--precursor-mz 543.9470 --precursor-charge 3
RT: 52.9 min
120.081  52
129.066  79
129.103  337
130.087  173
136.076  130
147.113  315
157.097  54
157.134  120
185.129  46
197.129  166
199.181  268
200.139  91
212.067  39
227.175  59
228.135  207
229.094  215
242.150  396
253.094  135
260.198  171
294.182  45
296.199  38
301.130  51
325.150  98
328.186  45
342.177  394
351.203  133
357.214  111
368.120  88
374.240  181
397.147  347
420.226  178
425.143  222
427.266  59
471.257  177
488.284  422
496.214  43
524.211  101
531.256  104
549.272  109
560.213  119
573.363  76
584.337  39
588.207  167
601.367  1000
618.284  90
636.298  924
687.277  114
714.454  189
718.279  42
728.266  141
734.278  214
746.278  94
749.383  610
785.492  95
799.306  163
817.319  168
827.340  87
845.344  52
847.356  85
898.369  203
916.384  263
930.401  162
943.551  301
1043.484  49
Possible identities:
1. VGDDHYGTAILNNLK [99%]
Precursor mass error: +2.0 ppm
Intensity explained: 46%
Backbone bonds with an ion: 10 of 14
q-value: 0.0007
Marked peaks: y(1)+ (147.113), y(2)+ (260.198), y(3)+ (374.240), y(4)+ (488.284), y(5)+ (601.367), y(6)+ (714.454), y(7)+ (785.492), y(9)+ (943.551), b(2)+ (157.097), b(5)+ (524.211), b(6)+ (687.277), b(8)+ (845.344), b(9)+ (916.384), y(1)-NH3+ (130.087), y(3)-NH3+ (357.214), y(4)-NH3+ (471.257), y(5)-NH3+ (584.337), b(8)-H2O+ (827.340), b(9)-H2O+ (898.369), a(2)+ (129.103), a(5)+ (496.214), LNN internal (342.177), DDH internal (368.120), GDDH internal (425.143), Y immonium (136.076)

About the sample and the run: Proteomics-type runs of Bacillus samples. Recorded for this sample: organism: Bacillus sp. Digestion protease: trypsin.